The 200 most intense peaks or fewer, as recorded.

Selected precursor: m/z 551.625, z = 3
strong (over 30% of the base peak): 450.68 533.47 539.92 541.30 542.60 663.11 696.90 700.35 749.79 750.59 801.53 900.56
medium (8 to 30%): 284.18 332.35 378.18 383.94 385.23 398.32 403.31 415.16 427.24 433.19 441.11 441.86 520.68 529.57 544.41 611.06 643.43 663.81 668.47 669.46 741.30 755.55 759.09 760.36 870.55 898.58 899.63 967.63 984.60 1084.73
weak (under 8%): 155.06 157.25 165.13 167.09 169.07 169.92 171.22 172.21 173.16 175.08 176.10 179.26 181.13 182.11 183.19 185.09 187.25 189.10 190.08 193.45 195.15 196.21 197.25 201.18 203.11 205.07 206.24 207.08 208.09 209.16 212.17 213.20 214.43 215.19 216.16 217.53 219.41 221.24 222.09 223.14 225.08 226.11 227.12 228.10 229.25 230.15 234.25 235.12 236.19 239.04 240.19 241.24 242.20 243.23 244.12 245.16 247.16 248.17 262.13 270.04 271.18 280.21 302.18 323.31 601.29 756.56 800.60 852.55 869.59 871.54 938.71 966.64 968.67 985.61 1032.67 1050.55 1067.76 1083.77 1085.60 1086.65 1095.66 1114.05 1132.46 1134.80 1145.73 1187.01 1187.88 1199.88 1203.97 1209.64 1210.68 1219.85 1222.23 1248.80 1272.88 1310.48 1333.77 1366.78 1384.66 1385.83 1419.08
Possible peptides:
- R[+10.0083]LFNQNDSVK[+8.0142]YDK[+8.0142]	0.99
PTMs: a heavy SILAC label on R1, a heavy SILAC label on K10 and a heavy SILAC label on K13 | Elemental formula: C53[13C]18H111N13[15N]8O23 | Theoretical neutral mass: 1651.8528 Da | Cleavages seen: 11 of 12 | From protein: 5-methyltetrahydropteroyltriglutamate--homocysteine methyltransferase (metE, A6QE38) | Location: 356-368 | Order not shown by the fragments: R1-L2
Peak labels:
y2	270.04
y3	433.19
y5	668.47
y6	755.55
y6²⁺	378.18
y7	870.55
y8	984.60
b2	280.21
b3	427.24
b4	541.30
b5	669.46
b7	898.58
b9	1084.73
b9²⁺	542.60
b10²⁺	611.06
b12²⁺	749.79
y3-H2O	415.16
y7-H2O	852.55
y8-H2O	966.64
b2-H2O	262.13
b7-H2O²⁺ or b7-NH3²⁺	441.11
b12-H2O²⁺ or b12-NH3²⁺	741.30
b8-H2O or y8-NH3	967.63
y6 iso1	756.56
y7 iso1	871.54
b9 iso1	1085.60

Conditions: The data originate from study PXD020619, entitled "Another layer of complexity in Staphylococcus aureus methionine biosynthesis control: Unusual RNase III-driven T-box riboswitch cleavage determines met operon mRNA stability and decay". The sample material stems from Staphylococcus aureus subsp. aureus str. Newman. Protein digestion was performed with trypsin. Fragment m/z values are accurate only to about 0.5.